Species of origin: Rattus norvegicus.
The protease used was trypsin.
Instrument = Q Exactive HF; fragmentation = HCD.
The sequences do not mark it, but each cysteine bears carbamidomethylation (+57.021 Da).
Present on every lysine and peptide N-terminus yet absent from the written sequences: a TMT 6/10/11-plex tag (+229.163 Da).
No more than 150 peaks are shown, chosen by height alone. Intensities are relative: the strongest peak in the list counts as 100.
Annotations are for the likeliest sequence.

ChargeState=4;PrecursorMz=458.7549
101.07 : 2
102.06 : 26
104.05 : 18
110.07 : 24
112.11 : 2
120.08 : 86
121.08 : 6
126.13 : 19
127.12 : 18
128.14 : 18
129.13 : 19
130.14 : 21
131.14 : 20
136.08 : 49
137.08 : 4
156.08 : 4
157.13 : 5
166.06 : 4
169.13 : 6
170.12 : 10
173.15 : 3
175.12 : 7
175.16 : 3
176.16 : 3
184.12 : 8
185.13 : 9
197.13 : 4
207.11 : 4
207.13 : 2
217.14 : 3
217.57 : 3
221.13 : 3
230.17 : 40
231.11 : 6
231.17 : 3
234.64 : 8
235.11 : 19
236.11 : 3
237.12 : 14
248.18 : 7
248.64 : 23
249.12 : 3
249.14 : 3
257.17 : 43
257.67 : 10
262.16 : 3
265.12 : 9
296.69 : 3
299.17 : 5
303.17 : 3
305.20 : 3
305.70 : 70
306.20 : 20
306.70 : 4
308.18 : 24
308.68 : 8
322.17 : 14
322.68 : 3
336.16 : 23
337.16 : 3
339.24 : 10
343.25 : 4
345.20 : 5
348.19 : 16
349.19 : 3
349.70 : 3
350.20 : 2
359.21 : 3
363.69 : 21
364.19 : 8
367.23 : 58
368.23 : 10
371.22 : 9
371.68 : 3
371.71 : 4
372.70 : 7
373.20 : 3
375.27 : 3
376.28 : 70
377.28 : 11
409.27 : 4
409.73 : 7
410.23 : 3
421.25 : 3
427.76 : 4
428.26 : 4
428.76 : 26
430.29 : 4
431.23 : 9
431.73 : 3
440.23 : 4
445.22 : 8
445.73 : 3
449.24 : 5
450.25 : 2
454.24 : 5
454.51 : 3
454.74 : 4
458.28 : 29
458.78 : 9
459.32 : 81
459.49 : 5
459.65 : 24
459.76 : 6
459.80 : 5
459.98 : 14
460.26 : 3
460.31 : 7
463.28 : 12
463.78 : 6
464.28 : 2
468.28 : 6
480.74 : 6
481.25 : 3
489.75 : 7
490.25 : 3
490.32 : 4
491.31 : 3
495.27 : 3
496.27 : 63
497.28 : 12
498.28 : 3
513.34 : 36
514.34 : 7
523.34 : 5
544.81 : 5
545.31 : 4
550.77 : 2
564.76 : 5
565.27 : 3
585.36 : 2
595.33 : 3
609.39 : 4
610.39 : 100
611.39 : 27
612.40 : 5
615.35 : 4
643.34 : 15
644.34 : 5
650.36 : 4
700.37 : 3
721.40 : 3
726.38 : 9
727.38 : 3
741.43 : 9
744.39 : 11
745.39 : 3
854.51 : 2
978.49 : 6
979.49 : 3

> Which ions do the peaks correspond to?
- 376.28: y1
- 513.34: y2
- 257.17: y2++
- 610.39: y3
- 305.70: y3++
- 741.43: y4
- 371.22: y4++
- 854.51: y5
- 427.76: y5++
- 463.28: y6++
- 544.81: y7++
- 595.33: y8++
- 367.23: b1
- 184.12: b1++
- 496.27: b2
- 248.64: b2++
- 643.34: b3
- 322.17: b3++
- 744.39: b4
- 372.70: b4++
- 978.49: b6
- 489.75: b6++
- 726.38: b4-H2O
- 363.69: b4-H2O++
- 445.22: b5-H2O++
- 480.74: b6-H2O++
- 339.24: a1
- 468.28: a2
- 615.35: a3
- 157.13: int(AL-CO)
- 185.13: int(AL)
- 207.11: int(YA-CO)
- 221.13: int(FT-CO)
- 231.11: int(FT-H2O)
- 235.11: int(YA)
- 237.12: int(TY-CO)
- 249.12: int(FT)
- 265.12: int(TY)
- 336.16: int(TYA)
- 348.19: int(YAL)
- 449.24: int(TYAL)
- 102.06: immonium E
- 104.05: immonium M
- 110.07: immonium H
- 120.08: immonium F
- 136.08: immonium Y
- 230.17: tag ion
- 126.13: reporter
- 127.12: reporter
- 128.14: reporter
- 129.13: reporter
- 130.14: reporter
- 131.14: reporter
- 121.08: immonium F M+1
- 137.08: immonium Y M+1
- 231.17: tag ion M+1
- 236.11: int(YA) M+1
- 249.14: b2++ M+1
- 257.67: y2++ M+1
- 306.20: y3++ M+1
- 306.70: y3++ M+2
- 322.68: b3++ M+1
- 337.16: int(TYA) M+1
- 349.19: int(YAL) M+1
- 364.19: b4-H2O++ M+1
- 368.23: b1 M+1
- 373.20: b4++ M+1
- 377.28: y1 M+1
- 428.26: y5++ M+1
- 445.73: b5-H2O++ M+1
- 450.25: int(TYAL) M+1
- 463.78: y6++ M+1
- 464.28: y6++ M+2
- 481.25: b6-H2O++ M+1
- 490.25: b6++ M+1
- 497.28: b2 M+1
- 498.28: b2 M+2
- 514.34: y2 M+1
- 545.31: y7++ M+1
- 611.39: y3 M+1
- 612.40: y3 M+2
- 644.34: b3 M+1
- 727.38: b4-H2O M+1
- 745.39: b4 M+1
- 979.49: b6 M+1

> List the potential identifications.
1) HEFTYALMPHK: near certain, 99%